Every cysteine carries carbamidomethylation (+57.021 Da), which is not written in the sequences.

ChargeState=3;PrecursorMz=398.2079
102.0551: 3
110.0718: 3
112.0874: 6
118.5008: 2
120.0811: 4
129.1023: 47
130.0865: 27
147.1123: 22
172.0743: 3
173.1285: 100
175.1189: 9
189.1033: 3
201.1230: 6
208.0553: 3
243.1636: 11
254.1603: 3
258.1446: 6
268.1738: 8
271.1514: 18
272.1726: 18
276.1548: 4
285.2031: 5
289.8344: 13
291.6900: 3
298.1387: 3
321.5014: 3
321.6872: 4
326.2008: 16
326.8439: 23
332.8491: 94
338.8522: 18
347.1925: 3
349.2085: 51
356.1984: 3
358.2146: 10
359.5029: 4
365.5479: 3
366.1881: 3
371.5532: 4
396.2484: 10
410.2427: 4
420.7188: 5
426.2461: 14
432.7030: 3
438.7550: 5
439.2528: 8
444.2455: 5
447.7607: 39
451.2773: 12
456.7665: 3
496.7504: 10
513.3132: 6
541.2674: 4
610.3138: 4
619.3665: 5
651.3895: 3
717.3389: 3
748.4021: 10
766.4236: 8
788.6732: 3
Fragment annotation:
y1 147.1123
y2 276.1548
y3 347.1925
y4 444.2455
y7²⁺ 432.7030
y8²⁺ 496.7504
b2 201.1230
b4²⁺ 243.1636
b5²⁺ 291.6900
y1-H2O 129.1023
y1-NH3 130.0865
y2-H2O 258.1446
y6-H3PO4 610.3138
y7-H3PO4 766.4236
y8-H3PO4²⁺ 447.7607
b6-H3PO4 651.3895
b6-H3PO4²⁺ 326.2008
b6-H2O²⁺ 366.1881
b8-H3PO4²⁺ 410.2427
a2 173.1285
precursor-H3PO4³⁺ 365.5479
int(PAE) 298.1387
imm E 102.0551
imm R-NH3 112.0874
Putative IDs:
- SIKRPS[Phospho]PAEK - 0.99
Elemental formula: C48H86N15O18P
Precursor mass error: +0.5 ppm
Cleavages seen: 8 of 9
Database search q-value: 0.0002
Protein: Echinoderm microtubule-associated protein-like 4 (EML4, Q9HC35)
Neutral mass: 1191.602 Da

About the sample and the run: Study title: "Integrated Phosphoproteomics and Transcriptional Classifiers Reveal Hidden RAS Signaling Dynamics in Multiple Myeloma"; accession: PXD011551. Source organism: Homo sapiens. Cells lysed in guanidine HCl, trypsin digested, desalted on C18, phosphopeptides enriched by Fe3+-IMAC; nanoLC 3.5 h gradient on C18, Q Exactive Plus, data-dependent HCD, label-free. Sample conditions: health: multiple myeloma; strain: AMO-1; extract: phosphopeptide enrichment (Fe3+-IMAC). Digested with trypsin. Acquisition details: instrument Q Exactive Plus, fragmentation HCD.